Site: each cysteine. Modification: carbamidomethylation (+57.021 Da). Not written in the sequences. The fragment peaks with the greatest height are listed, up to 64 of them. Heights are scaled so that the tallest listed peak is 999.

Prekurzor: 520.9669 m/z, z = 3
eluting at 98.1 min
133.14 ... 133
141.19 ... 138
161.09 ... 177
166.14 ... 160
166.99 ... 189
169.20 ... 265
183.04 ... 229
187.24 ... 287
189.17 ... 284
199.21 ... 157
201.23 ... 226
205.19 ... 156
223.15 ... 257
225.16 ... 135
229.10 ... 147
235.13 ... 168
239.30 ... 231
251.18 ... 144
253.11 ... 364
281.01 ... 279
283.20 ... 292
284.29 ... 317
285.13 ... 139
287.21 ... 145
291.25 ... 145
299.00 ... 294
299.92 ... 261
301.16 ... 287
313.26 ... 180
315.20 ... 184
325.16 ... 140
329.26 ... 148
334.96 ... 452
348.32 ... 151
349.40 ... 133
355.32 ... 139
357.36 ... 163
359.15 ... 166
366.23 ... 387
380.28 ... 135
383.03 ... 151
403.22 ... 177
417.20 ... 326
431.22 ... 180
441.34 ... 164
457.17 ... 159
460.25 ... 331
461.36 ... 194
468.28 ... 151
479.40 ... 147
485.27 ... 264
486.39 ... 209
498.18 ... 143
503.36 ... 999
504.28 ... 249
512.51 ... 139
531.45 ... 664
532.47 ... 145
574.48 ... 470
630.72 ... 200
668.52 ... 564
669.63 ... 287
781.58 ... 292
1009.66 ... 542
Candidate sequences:
#1 STLIHDILHATLAR, very strong
Mods: none
Precursor mass error: +0.3 ppm
Matched intensity: 27%
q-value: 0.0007
Protein match: UvrABC system protein A (uvrA, Q46577)
Protein positions: 686-699
Assigned peaks:
y4+: 460.25
y5+: 531.45
y6+: 668.52
y6++: 334.96
y7+: 781.58
y9+: 1009.66
y11++: 630.72
b2+: 189.17
b3-H2O+: 284.29
a2+: 161.09
y5+ M+1: 532.47
y6+ M+1: 669.63

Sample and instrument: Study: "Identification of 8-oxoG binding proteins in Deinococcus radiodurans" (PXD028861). This one is from Deinococcus radiodurans R1 = ATCC 13939 = DSM 20539. Enzyme: trypsin. Fragmentation was carried out by HCD. Fragments were measured at unit resolution, so match them within 0.5 m/z.